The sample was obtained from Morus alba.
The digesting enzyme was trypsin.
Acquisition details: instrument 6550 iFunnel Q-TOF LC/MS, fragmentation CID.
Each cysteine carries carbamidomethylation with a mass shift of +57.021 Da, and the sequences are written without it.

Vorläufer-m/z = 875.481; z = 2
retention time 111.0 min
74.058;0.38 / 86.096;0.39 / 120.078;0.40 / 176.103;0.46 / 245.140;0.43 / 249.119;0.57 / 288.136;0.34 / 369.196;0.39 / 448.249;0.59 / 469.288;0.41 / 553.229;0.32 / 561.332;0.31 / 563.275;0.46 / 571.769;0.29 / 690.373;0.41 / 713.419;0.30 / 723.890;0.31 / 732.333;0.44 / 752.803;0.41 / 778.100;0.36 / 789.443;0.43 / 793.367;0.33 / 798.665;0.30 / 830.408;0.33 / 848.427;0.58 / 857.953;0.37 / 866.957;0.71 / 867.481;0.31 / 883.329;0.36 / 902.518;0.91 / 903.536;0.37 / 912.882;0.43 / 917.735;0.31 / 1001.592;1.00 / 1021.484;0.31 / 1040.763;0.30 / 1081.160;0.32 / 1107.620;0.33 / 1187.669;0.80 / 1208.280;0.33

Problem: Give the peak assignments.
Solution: 1001.592 [y(9)], 902.518 [y(8)], 1187.669 [y(10)], 866.957 [p-NH3²⁺], 448.249 [y(4)], 848.427 [b(7)], 249.119 [b(2)], 563.275 [b(5)], 732.333 [b(6)-NH3], 789.443 [y(7)], 690.373 [y(6)], 120.078 [immonium F], 86.096 [immonium L/I], 74.058 [immonium T], 830.408 [b(7)-H2O], 561.332 [y(5)]

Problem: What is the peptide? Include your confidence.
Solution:
* FTSNLWVLVEIATTR (very strong)

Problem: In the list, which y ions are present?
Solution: y4, y5, y6, y7, y8, y9 and y10.

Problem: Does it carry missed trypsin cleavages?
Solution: No missed cleavages.

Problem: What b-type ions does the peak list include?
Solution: b2, b5 and b7.